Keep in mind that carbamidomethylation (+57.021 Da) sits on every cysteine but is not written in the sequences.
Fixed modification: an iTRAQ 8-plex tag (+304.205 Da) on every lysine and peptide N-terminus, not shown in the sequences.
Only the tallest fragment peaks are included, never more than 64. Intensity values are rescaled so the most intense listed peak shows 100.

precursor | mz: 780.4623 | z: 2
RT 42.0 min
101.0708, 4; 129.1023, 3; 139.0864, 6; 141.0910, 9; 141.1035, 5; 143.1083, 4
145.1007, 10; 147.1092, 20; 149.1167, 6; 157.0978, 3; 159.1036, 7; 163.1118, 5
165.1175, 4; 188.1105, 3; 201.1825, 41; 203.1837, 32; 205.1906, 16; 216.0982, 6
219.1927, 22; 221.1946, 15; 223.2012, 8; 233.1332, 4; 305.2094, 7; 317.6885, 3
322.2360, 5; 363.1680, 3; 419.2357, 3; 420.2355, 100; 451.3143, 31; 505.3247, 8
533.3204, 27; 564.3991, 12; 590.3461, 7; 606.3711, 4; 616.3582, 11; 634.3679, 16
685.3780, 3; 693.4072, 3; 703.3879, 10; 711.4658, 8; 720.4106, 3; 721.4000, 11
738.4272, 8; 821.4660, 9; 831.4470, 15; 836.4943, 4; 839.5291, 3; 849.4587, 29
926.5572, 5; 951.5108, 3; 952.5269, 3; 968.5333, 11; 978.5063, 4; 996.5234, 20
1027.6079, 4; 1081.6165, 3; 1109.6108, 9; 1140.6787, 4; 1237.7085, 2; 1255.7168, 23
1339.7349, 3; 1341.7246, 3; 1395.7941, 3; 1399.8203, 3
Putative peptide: DLTSQFLK, near certain, 99%
Modifications: only the fixed ones
Chemical formula: C57[13C]14H118N16[15N]2O20
Calculated monoisotopic mass: 1558.9180 Da
Explained intensity: 55%
Measured neutral mass: 1558.910 Da
Peak annotations:
- y1 +K, 451.3143
- y2 +L, 564.3991
- y3 +F, 711.4658
- y4 +Q, 839.5291
- y5 +S, 926.5572
- y6 +T, 1027.6079
- y7 +L, 1140.6787
- b1 +D, 420.2355
- b2 +L, 533.3204
- b3 +T, 634.3679
- b4 +S, 721.4000
- b5 +Q, 849.4587
- b6 +F, 996.5234
- b7 +L, 1109.6108
- b3-18, 616.3582
- b4-18, 703.3879
- b5-18, 831.4470
- b6-18, 978.5063
- a2, 505.3247
- a3, 606.3711
- a4, 693.4072
- a5, 821.4660
- a6, 968.5333
- a7, 1081.6165
- internal SQ, 216.0982
- imm. Q, 101.0708
- cleaved tag, 305.2094

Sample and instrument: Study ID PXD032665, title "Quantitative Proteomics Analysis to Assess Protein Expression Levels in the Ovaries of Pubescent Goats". The sample under study is from Capra hircus. Recorded for this sample: strain: Anhui white goat; material: ovary; itraq mix: prepubertal and pubertal ovaries. Proteins were proteolysed with trypsin. Analysis was carried out on Q Exactive HF.